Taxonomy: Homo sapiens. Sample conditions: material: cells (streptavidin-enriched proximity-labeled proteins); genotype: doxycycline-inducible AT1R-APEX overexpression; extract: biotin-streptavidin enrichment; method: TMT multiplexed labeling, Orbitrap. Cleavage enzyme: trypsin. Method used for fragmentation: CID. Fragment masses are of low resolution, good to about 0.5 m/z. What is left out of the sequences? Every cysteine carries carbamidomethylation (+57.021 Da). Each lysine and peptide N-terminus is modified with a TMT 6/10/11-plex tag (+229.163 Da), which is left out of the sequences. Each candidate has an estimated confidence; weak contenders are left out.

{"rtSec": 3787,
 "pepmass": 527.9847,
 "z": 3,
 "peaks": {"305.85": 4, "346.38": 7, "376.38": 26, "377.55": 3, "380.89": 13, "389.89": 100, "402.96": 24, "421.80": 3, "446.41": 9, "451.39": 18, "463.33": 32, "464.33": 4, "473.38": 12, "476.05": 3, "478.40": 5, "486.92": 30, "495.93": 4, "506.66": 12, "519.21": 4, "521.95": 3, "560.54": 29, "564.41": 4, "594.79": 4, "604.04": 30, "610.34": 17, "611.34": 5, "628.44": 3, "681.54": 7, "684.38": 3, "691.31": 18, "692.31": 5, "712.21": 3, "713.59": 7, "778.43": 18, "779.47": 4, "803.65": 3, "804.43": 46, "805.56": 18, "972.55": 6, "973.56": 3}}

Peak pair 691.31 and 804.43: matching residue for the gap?
A difference of 113.12 is observed; it matches leucine or isoleucine (L/I), residue mass 113.08.

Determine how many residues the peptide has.
10 residues in total.

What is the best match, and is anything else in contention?
#1 YGLQLPAFSK | 0.99

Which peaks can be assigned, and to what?
376.38 y1 +K, 463.33 y2 +S, 610.34 y3 +F, 305.85 y3^2, 778.43 y5 +PA, 389.89 y5^2, 446.41 y6^2 +L, 691.31 b4, 804.43 b5 +L, 402.96 b5^2, 451.39 b6^2 +P, 972.55 b7 +A, 486.92 b7^2, 560.54 b8^2 +F, 604.04 b9^2 +S, 380.89 y5-18^2, 377.55 y1 isotope, 464.33 y2 isotope, 611.34 y3 isotope, 692.31 b4 isotope, 779.47 y5 isotope, 805.56 b5 isotope, 973.56 b7 isotope